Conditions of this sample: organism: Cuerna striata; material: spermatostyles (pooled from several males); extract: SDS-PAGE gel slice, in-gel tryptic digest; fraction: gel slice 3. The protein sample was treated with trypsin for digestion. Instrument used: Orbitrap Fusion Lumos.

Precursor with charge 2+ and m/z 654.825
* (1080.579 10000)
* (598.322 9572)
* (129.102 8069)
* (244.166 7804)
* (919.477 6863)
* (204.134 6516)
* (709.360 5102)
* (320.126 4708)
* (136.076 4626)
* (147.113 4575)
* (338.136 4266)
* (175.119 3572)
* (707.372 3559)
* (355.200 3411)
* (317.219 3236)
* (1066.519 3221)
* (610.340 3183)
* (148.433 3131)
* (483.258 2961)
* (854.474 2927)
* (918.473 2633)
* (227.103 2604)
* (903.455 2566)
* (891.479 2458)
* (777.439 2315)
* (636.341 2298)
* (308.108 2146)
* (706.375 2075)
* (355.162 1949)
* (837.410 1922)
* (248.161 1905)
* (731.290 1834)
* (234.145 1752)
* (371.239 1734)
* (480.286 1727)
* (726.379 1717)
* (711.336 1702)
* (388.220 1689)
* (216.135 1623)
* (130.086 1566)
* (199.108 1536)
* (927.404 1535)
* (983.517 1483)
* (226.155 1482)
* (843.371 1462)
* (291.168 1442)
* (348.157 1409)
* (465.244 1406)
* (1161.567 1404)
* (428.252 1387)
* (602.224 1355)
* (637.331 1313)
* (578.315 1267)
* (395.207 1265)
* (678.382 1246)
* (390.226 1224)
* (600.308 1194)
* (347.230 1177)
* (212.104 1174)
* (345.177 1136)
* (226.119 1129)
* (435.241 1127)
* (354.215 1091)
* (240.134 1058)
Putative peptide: (ac)-ADPEKQPEQPK, probability 99%
Modified residues: acetylation on the N-terminus
Formula: C56H89N15O21
Monoisotopic mass: 1307.6357 Da
Explained intensity: 35%
Bond coverage: 7 of 10
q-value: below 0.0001
Order not shown by the fragments: A1-D2, P7-Q9
Identified fragments: 1080.58 [y_9] | 598.32 [y_5] | 129.10 [y_1-H2O] | 244.17 [y_2] | 147.11 [y_1] | 355.20 [y_3-NH3] | 483.26 [y_4-H2O] | 854.47 [y_7] | 355.16 [int(QPE)] | 726.38 [y_6] | 711.34 [b_6] | 130.09 [y_1-NH3] | 983.52 [y_8] | 226.16 [y_2-H2O] | 354.22 [y_3-H2O]